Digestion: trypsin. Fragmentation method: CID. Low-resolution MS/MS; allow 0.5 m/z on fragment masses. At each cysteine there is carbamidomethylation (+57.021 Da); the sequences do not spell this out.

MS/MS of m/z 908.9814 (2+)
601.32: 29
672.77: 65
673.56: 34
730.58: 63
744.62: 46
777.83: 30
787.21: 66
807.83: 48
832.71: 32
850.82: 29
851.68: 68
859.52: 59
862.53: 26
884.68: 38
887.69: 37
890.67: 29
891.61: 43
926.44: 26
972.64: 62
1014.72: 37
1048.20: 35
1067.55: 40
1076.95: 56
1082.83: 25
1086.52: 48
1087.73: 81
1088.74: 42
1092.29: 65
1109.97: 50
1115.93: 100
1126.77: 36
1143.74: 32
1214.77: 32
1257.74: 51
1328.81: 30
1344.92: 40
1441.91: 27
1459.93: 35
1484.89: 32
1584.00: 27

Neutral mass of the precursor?
(m/z − 1.00728) × 2 = 1815.948 Da.

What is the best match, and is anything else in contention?
DEIDSGLDIDALKVVSK
Estimated confidence: almost certain

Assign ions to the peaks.
y7 744.62 | y8 859.52 | y9 972.64 | y10 1087.73 | y11++ 601.32 | y13 1344.92 | y14 1459.93 | y15++ 787.21 | y16++ 851.68 | b14 1484.89 | b15 1584.00 | y14-H2O 1441.91 | y14++ or b7 730.58 | b12 or y12 1257.74 | y10 M+1 1088.74

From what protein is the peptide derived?
Vegetative protein 296 (sufC, P80866), residues 172 to 188.

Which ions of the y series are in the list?
y7, y8, y9, y10, y11, y13, y14, y15 and y16.

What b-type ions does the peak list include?
b14 and b15.

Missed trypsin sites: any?
1 altogether: after K13.